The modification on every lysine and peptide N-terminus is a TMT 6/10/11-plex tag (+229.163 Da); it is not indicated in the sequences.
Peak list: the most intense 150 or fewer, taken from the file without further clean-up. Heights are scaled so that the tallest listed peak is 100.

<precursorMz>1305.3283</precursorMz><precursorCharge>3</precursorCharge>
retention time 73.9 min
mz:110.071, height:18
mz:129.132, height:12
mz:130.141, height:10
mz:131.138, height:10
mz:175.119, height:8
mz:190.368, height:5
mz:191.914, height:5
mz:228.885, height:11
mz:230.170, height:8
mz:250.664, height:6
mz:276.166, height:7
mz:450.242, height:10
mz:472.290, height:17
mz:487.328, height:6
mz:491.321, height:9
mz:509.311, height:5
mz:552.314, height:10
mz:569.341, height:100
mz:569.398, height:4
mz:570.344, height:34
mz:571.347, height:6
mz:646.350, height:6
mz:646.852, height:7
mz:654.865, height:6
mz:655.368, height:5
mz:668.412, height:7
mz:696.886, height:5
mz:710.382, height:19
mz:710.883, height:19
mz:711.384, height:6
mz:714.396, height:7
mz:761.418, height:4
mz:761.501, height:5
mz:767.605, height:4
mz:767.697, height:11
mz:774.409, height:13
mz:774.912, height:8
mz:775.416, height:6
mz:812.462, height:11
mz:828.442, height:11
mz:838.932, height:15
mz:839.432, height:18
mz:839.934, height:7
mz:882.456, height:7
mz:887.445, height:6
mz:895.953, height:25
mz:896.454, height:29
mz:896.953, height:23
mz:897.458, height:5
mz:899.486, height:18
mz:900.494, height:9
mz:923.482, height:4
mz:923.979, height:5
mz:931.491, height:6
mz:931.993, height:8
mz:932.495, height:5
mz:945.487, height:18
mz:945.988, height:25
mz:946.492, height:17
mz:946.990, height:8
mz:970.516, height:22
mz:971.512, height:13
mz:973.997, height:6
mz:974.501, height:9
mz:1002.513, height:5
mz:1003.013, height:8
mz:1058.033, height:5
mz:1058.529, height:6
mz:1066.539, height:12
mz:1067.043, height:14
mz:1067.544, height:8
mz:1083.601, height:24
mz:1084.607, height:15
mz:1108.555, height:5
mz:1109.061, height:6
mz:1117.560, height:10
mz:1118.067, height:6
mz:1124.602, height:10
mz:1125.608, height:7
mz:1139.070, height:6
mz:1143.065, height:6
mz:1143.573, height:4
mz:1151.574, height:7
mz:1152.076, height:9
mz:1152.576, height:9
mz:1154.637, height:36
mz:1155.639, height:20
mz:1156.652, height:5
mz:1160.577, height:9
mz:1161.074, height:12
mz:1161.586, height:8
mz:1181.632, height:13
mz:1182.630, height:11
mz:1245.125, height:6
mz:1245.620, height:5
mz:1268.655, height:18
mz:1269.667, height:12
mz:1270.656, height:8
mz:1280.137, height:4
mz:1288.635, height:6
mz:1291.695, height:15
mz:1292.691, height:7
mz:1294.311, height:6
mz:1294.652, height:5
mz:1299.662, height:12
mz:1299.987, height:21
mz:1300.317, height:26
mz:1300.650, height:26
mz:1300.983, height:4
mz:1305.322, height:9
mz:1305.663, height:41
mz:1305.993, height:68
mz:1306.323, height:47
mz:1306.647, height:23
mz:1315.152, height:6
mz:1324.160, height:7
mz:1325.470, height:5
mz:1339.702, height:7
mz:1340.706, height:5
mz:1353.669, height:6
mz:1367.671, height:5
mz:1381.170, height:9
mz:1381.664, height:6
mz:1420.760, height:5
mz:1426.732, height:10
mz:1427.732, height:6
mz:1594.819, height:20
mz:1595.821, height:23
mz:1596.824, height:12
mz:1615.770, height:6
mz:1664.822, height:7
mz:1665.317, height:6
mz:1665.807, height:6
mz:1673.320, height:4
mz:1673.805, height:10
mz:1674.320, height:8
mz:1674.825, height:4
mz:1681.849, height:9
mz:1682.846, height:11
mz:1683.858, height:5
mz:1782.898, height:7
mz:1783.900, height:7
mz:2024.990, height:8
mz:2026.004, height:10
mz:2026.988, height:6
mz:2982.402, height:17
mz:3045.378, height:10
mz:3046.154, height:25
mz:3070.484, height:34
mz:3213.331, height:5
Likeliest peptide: LENQNAALAHQQENVGGQTSPASASGPQSGSVPPVTR
Confidence: 95%
Could also be: none
Calculated mass: 3912.9517 Da | Share of listed intensity explained: 64% | Bond coverage: 28 of 36 | Source protein: Zinc ribbon domain-containing protein (E6L36_04070, A0AB74IAE3)
Annotation: y1 175.12 | y2 276.17 | y5 569.34 | y6 668.41 | y8 812.46 | y11 1124.60 | y12 1181.63 | y13 1268.66 | y14 1339.70 | y15 1426.73 | y17 1594.82 | y18 1681.85 | y19 1782.90 | y22 2024.99 | y34++ 1664.82 | b4 714.40 | b5 828.44 | b6 899.49 | b7 970.52 | b8 1083.60 | b9 1154.64 | b10 1291.70 | b10++ 646.35 | b11++ 710.38 | b12++ 774.41 | b13++ 838.93 | b14++ 895.95 | b15++ 945.49 | b16++ 974.00 | b17++ 1002.51 | b18++ 1066.54 | b20++ 1160.58 | b32++ 1673.32 | y5-NH3 552.31 | b6-NH3 882.46 | b14-NH3++ 887.45 | b18-NH3++ 1058.03 | b19-NH3++ 1108.56 | b20-H2O++ 1151.57 | b24-NH3++ 1315.15 | parent+++ 1305.32 | internal-LAHQ 450.24 | imm(H) 110.07 | whole tag 230.17 | reporter ion 129.13 | reporter ion 130.14 | reporter ion 131.14 | y5 iso1 570.34 | y5 iso2 571.35 | b10++ iso1 646.85 | b11++ iso1 710.88 | b11++ iso2 711.38 | b12++ iso1 774.91 | b12++ iso2 775.42 | b13++ iso1 839.43 | b13++ iso2 839.93 | b14++ iso1 896.45 | b14++ iso2 896.95 | b14++ iso3 897.46 | b6 iso1 900.49 | b15++ iso1 945.99 | b15++ iso2 946.49 | b15++ iso3 946.99 | b7 iso1 971.51 | b16++ iso1 974.50 | b17++ iso1 1003.01 | b18-NH3++ iso1 1058.53 | b18++ iso1 1067.04 | b18++ iso2 1067.54 | b8 iso1 1084.61 | b19-NH3++ iso1 1109.06 | y11 iso1 1125.61 | b20-H2O++ iso1 1152.08 | b20-H2O++ iso2 1152.58 | b9 iso1 1155.64 | b9 iso2 1156.65 | b20++ iso1 1161.07 | b20++ iso2 1161.59 | y12 iso1 1182.63 | y13 iso1 1269.67 | b10 iso1 1292.69 | y14 iso1 1340.71 | y15 iso1 1427.73 | y17 iso1 1595.82 | y17 iso2 1596.82 | y34++ iso1 1665.32 | y34++ iso2 1665.81 | y18 iso1 1682.85 | y18 iso2 1683.86 | y19 iso1 1783.90 | y22 iso1 2026.00

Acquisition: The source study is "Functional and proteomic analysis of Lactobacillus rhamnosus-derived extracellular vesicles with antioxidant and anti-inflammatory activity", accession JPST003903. The sample was taken from Lacticaseibacillus rhamnosus. Protease used: trypsin. For these spectra the fragmentation method was HCD.